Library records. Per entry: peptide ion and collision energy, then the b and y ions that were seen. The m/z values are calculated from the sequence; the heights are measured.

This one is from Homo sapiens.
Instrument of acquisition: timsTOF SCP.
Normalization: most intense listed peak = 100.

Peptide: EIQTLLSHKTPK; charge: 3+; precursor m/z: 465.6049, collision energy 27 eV
* 244.1656; 20 y2
* 345.2133; 28 y3
* 405.7452; 35 y7++
* 462.2873; 100 y8++
* 473.3082; 27 y4
* 512.8111; 58 y9++
* 576.8404; 56 y10++
* 610.3671; 42 y5
* 697.3992; 34 y6
* 810.4832; 87 y7
* 1024.6150; 37 y9

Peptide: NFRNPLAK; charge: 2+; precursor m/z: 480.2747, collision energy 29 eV
* 218.1499; 6 y2
* 262.1186; 2 b2
* 331.2340; 9 y3
* 418.2197; 18 b3
* 428.2867; 10 y4
* 532.2626; 100 b4
* 542.3297; 9 y5
* 629.3154; 12 b5
* 698.4308; 11 y6
* 742.3995; 39 b6
* 813.4366; 43 b7
* 845.4992; 3 y7

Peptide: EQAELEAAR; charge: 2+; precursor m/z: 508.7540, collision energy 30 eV
* 246.1561; 30 y2
* 258.1085; 41 b2
* 317.1932; 100 y3
* 446.2358; 41 y4
* 458.1881; 23 b4
* 559.3198; 56 y5
* 688.3624; 54 y6
* 759.3995; 58 y7

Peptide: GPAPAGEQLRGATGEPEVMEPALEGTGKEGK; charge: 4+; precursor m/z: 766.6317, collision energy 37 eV
* 226.1186; 28 b3
* 323.1714; 40 b4
* 489.2618; 67 b10++
* 495.2668; 64 y10++
* 543.7931; 82 y11++
* 553.2911; 95 b12++
* 580.2726; 92 b7
* 676.3624; 45 y7
* 696.8469; 29 b15++
* 809.8947; 50 b17++
* 836.4166; 36 y16++
* 859.4288; 100 b18++
* 918.4891; 43 y9
* 979.9724; 36 y19++
* 989.4704; 60 b20++
* 989.5262; 34 y10
* 1086.5790; 55 y11

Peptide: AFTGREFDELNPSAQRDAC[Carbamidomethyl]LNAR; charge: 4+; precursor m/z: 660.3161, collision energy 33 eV
* 527.2354; 54 b9++
* 679.8333; 100 y12++
* 736.8548; 81 y13++
* 924.4210; 21 b8
* 1053.4636; 53 b9
* 1053.4871; 44 y18++
* 1103.5375; 40 y9

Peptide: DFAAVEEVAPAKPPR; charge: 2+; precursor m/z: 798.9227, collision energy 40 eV
* 263.1026; 100 b2
* 334.1397; 66 b3
* 369.2245; 95 y3
* 405.1768; 68 b4
* 504.2453; 35 b5
* 568.3566; 100 y5
* 633.2878; 44 b6
* 665.4093; 89 y6
* 736.4464; 38 y7
* 762.3304; 9 b7
* 835.5148; 60 y8
* 861.3989; 7 b8
* 932.4360; 50 b9
* 964.5574; 88 y9
* 1093.6000; 30 y10
* 1192.6685; 53 y11
* 1263.7056; 62 y12

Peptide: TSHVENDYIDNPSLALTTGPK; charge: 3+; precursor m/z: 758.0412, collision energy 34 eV
* 244.1656; 63 y2
* 326.1459; 32 b3
* 344.2054; 48 y7++
* 402.2347; 36 y4
* 425.2143; 38 b4
* 473.6987; 47 b8++
* 492.7899; 100 y10++
* 503.2824; 37 y5
* 530.2407; 78 b9++
* 549.8113; 44 y11++
* 554.2569; 26 b5
* 587.7542; 53 b10++
* 607.3248; 35 y12++
* 616.3665; 51 y6
* 644.7756; 12 b11++
* 687.4036; 71 y7
* 783.3268; 86 b7
* 800.4876; 33 y8
* 828.8787; 61 b15++
* 887.5197; 49 y9
* 946.3901; 32 b8
* 984.5724; 40 y10
* 1059.4741; 45 b9
* 1098.6154; 27 y11
* 1174.5011; 27 b10
* 1213.6423; 39 y12
* 1288.5441; 50 b11

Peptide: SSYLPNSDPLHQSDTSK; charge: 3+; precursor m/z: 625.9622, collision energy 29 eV
* 335.1925; 25 y3
* 338.1347; 23 b3
* 451.2187; 38 b4
* 506.7565; 48 y9++
* 537.2515; 41 y5
* 606.2882; 30 b11++
* 664.8075; 41 y12++
* 665.3101; 46 y6
* 713.3339; 100 y13++
* 713.8335; 100 b13++
* 769.8759; 30 y14++
* 851.4076; 4 y15++
* 894.9236; 4 y16++
* 1012.5058; 15 y9

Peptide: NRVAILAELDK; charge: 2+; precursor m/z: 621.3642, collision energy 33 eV
* 262.1397; 74 y2
* 271.1513; 86 b2
* 375.2238; 56 y3
* 441.2568; 29 b4
* 504.2664; 51 y4
* 554.3409; 87 b5
* 575.3035; 76 y5
* 667.4250; 97 b6
* 688.3876; 100 y6
* 738.4621; 56 b7
* 867.5047; 63 b8
* 971.5771; 47 y9
* 980.5887; 77 b9
* 1095.6157; 40 b10

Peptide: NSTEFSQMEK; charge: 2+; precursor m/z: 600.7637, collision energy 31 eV
* 276.1554; 64 y2
* 303.1299; 64 b3
* 407.1959; 47 y3
* 432.1725; 60 b4
* 535.2545; 65 y4
* 622.2865; 100 y5
* 666.2729; 23 b6
* 769.3549; 83 y6
* 794.3315; 21 b7
* 898.3975; 71 y7
* 925.3720; 82 b8
* 999.4452; 63 y8
* 1054.4146; 24 b9
* 1086.4772; 43 y9

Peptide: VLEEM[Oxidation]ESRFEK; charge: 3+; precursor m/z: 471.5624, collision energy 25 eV
* 471.7211; 65 y7++
* 495.7317; 59 b8++
* 536.2424; 79 y8++
* 569.2659; 35 b9++
* 600.7637; 59 y9++
* 657.3057; 100 y10++
* 666.3569; 45 y5
* 942.4349; 35 y7

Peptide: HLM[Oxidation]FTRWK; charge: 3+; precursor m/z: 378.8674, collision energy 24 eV
* 251.1503; 65 b2
* 333.1921; 51 y2
* 398.1856; 70 b3
* 401.7051; 37 b6++
* 442.7260; 100 y6++
* 489.2932; 71 y3
* 545.2541; 70 b4
* 590.3409; 46 y4
* 646.3018; 43 b5
* 737.4093; 58 y5
* 884.4447; 37 y6

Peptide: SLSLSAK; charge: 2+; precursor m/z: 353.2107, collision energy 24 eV
* 288.1554; 80 b3
* 305.1819; 100 y3
* 418.2660; 45 y4
* 505.2980; 98 y5
* 618.3821; 90 y6